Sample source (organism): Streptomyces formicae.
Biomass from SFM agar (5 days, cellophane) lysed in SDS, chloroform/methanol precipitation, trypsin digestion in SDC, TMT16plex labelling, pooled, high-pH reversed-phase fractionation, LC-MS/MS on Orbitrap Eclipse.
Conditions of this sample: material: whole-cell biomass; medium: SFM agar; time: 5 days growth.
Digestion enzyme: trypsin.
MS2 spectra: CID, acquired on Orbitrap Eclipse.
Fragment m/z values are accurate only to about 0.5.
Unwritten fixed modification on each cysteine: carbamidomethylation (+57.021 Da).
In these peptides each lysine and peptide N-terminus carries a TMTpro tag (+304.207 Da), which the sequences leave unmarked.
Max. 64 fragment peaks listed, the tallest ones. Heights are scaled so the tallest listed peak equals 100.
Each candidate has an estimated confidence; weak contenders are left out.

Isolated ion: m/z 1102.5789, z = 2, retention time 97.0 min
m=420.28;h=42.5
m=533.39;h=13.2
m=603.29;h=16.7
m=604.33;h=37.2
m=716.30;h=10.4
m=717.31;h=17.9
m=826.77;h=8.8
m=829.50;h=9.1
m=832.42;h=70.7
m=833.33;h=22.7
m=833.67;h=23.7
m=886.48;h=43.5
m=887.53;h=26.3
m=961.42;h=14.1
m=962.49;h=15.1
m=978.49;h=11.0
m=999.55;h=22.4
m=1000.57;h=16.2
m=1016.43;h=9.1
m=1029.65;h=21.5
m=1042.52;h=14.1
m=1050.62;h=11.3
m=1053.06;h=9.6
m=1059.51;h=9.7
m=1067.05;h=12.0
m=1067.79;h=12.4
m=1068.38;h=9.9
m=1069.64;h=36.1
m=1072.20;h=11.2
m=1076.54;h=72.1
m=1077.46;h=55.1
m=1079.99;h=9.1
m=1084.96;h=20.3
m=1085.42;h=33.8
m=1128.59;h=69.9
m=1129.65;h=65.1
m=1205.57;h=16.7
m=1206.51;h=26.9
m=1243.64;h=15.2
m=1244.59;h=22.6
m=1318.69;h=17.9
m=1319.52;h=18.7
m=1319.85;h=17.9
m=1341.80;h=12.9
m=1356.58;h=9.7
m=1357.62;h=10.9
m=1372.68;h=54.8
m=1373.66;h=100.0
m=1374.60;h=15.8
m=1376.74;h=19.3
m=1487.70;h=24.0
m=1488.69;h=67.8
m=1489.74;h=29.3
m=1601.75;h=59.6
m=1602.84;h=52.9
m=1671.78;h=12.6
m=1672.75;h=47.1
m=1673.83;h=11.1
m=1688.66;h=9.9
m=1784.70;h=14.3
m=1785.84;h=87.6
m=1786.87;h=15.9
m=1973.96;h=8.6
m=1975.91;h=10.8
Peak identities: b1 (420.28); b2 (533.39); y6 (603.29); b3 (604.33); y7 (716.30); b4 (717.31); y8 (829.50); b5 (832.42); b5 iso1 (833.33); y9 (886.48); y9 iso1 (887.53); b6 (961.42); y10 (999.55); y10 iso1 (1000.57); b7-NH3 (1059.51); b7 (1076.54); b7 iso1 (1077.46); y11 (1128.59); b8 (1205.57); y12 (1243.64); b9 (1318.69); b10-H2O (1357.62); y13 (1372.68); y14 (1487.70); b11 (1488.69); b11 iso1 (1489.74); b12 (1601.75); b12 iso1 (1602.84); y16 (1671.78)
First choice: DIALDEDEIGLLGAGWGR
How sure: 99%
Lower-ranked matches: -
Molecular formula: C91[13C]7H155N23[15N]2O32
Theoretical neutral mass: 2203.1446 Da
Error: -0.6 ppm
Bond coverage: 12 of 17
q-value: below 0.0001
From protein: Nudix hydrolase domain-containing protein (KY5_7331c, A0A291QKW1)
Location: 155-172
Organism: Streptomyces formicae
Residues whose order the peaks leave open: G13-R18